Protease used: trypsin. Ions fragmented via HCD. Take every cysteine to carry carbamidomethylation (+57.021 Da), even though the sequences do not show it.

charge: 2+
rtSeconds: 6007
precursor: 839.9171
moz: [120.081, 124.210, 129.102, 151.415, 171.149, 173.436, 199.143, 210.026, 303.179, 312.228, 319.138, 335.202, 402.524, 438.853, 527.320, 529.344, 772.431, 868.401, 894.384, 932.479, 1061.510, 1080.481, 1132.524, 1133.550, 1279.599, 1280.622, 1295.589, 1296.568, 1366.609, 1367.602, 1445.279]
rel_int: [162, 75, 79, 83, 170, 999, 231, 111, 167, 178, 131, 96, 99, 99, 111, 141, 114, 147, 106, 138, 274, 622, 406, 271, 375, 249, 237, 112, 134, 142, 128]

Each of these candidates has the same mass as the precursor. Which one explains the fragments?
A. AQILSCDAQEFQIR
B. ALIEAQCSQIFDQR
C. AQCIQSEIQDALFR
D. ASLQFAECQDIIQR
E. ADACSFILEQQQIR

D, namely ASLQFAECQDIIQR.

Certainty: 99%
Fragment matches:
m/z 1132.524: y(9)
m/z 1279.599: y(10)
m/z 1061.510: y(8)
m/z 303.179: y(2)
m/z 120.081: imm F
m/z 529.344: y(4)
m/z 932.479: y(7)
m/z 772.431: y(6)
Likely interfering peptide: VVLASQPDLECGFSR (2+, m/z 839.42): b(2) 199.143, b(3) 312.228, y(7) 868.401, y(9) 1080.481, y(12) 1366.609